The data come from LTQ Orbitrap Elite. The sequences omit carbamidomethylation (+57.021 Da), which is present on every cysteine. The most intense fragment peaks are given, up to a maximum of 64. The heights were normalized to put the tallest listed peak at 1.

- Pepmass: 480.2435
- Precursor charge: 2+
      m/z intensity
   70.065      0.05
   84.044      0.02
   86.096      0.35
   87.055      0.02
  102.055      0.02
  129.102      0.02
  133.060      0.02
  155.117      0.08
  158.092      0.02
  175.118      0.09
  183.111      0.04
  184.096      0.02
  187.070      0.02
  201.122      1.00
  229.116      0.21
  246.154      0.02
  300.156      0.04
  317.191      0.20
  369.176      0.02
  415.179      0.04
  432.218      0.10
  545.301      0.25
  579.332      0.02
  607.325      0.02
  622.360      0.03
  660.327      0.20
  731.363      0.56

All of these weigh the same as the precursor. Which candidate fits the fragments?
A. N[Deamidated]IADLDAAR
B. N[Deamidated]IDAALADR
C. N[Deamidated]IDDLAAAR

Option A.

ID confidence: 99%
Peak identities: 201.122 [a2+], 731.363 [y7+], 86.096 [L/I immonium], 545.301 [y5+], 229.116 [b2+], 660.327 [y6+], 317.191 [y3+], 432.218 [y4+], 175.118 [y1+], 300.156 [b3+], 415.179 [b4+], 187.070 [internal-AD], 158.092 [y1-NH3+], 246.154 [y2+]